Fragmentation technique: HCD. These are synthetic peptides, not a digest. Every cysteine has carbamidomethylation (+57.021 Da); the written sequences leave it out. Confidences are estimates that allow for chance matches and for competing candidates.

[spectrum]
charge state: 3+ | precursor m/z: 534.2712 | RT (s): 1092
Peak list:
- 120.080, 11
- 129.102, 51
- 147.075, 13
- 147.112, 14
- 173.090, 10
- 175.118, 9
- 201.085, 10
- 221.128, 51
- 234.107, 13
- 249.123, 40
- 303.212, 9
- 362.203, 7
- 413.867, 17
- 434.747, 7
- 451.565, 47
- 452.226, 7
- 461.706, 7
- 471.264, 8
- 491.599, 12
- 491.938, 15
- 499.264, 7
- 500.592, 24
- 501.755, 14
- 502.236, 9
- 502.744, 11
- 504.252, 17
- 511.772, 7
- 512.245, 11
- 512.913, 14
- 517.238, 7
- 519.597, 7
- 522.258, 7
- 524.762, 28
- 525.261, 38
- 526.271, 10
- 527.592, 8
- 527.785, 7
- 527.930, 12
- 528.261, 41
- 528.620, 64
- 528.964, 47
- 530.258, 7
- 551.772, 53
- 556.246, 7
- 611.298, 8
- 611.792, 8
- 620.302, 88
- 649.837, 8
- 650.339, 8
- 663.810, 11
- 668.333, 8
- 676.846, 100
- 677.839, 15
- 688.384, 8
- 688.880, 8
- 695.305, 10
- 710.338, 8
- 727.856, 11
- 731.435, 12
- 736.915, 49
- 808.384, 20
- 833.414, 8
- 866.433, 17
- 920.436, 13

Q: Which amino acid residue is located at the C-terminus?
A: Lysine, K.

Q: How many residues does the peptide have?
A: 13 amino acid residues.

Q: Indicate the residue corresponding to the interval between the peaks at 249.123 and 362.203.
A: Observed difference: 113.080. Matching residue: leucine or isoleucine (L/I). Residue mass: 113.084.

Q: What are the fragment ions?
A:
  676.846 y11^2
  620.302 y10^2
  551.772 y9^2
  129.102 y1-18
  221.128 a2
  451.565 y11^3
  528.261 prec-18^3
  249.123 b2
  413.867 y10^3
  147.112 y1
  120.080 imm(F)
  727.856 b12^2
  663.810 b11^2
  611.298 y10-18^2
  611.792 y10-17^2
  668.333 y11-17^2
  362.203 b3
  499.264 b4
  517.238 b9^2

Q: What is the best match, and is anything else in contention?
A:
  TFLHGSEFNRHQK - 98%